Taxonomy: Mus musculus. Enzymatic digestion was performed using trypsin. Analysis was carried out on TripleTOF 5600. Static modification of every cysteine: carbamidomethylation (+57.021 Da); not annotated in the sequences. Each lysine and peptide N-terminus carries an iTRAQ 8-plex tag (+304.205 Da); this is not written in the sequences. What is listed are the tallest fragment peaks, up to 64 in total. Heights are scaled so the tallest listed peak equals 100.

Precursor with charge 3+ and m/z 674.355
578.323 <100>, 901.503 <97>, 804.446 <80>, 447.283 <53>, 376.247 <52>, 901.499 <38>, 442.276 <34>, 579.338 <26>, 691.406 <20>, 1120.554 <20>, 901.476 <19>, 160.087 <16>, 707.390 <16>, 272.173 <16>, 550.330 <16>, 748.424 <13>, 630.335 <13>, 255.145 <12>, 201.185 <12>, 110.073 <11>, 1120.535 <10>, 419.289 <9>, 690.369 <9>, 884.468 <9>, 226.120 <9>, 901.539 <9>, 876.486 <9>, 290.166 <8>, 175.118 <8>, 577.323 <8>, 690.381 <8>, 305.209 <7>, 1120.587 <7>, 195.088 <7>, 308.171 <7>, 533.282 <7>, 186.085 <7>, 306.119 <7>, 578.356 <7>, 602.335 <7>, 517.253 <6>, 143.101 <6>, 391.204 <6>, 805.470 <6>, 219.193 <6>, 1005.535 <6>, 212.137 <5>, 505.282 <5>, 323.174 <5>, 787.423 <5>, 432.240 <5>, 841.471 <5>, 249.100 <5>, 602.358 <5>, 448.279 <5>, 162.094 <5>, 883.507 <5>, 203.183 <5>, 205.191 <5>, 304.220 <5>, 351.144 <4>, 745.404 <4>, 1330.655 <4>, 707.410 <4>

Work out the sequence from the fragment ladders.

Since the precursor at m/z 674.355 has charge 3+, its neutral mass is 2020.043 Da.

y ions read from the C-terminal end; the starting point is water plus a proton (19.018):
y1 175.118: +156.100 = R
y2 272.173: +97.055 = P
y4 442.276: +170.103 = a gap that may be A + V, or G + L/I (this step gives no order)
y5 579.338: +137.062 = H
y6 707.390: +128.052 = Q
y7 804.446: +97.056 = P
y8 901.499: +97.053 = P
y? 1330.655: +429.156 = a stretch of undetermined residues
The gap from the last y ion to the whole peptide (MH+) is 690.40, which corresponds to a stretch of undetermined residues

Take a proton (1.007) as the start and read the b series from the N-terminus:
b1 376.247: +375.240 = A with the terminal +304.21
b2 447.283: +71.036 = A
b3 578.323: +131.040 = M
b4 691.406: +113.083 = L/I
b5 748.424: +57.018 = G
b6 876.486: +128.062 = Q
b7 1005.535: +129.049 = E
b8 1120.554: +115.019 = D

These steps get as far as AAMLGQEDPPQH[gap 170.103]PR, leaving the gaps open. Leu and Ile weigh the same, so both are written L.

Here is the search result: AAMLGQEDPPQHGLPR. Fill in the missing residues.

170.103 Da is GL, whose residues add up to 170.106.
The whole peptide comes to 2020.047 Da, against 2020.043 measured.

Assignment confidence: 99%
Marked peaks:
175.118 → y1
272.173 → y2
442.276 → y4
579.338 → y5
707.390 → y6
804.446 → y7
901.499 → y8
1330.655 → y12
376.247 → b1
447.283 → b2
578.323 → b3
691.406 → b4
748.424 → b5
876.486 → b6
1005.535 → b7
1120.554 → b8
255.145 → y2-NH3
690.369 → y6-NH3
787.423 → y7-NH3
884.468 → y8-NH3
419.289 → a2
550.330 → a3
186.085 → GQ internal
195.088 → HG internal
226.120 → PQ internal
308.171 → HGL internal
517.253 → PPQHG internal
533.282 → PQHGL internal
630.335 → PPQHGL internal
110.073 → imm. H
305.209 → intact tag